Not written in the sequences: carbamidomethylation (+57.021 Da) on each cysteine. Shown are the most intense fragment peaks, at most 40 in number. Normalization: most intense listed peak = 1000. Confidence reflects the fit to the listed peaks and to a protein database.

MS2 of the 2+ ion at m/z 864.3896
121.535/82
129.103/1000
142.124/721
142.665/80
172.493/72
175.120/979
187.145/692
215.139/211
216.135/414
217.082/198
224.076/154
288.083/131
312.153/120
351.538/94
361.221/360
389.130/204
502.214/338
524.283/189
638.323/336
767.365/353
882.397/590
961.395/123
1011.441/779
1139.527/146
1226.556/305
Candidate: ITDGDSKEDENYSVR [99%]
Modified residues: none | Monoisotopic mass: 1726.7646 Da | Error: +0.0 ppm | Bonds covered: 10 of 14 | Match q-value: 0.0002 | From protein: Extracellular matrix protein (SMACR_00234, A0A8S9A129) | Protein's organism: Sordaria macrospora | Measured neutral mass: 1726.765 Da
Explained peaks:
175.120 y1
361.221 y3
524.283 y4
638.323 y5
767.365 y6
882.397 y7
1011.441 y8
1139.527 y9
1226.556 y10
215.139 b2
502.214 b5
961.395 b9
312.153 b3-H2O
187.145 a2
216.135 internal-SK
217.082 internal-TD
288.083 internal-DGD
389.130 internal-TDGD

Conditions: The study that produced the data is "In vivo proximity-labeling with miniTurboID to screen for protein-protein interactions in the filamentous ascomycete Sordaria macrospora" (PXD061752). The sample was sourced from Sordaria macrospora. The sample: material: mycelium, biotin affinity-enriched proteins; medium: Biomalt maize medium. The digestion used trypsin. MS instrument: Q Exactive HF. Multiply charged fragments may be listed at their singly charged m/z, since the data were charge-deconvoluted.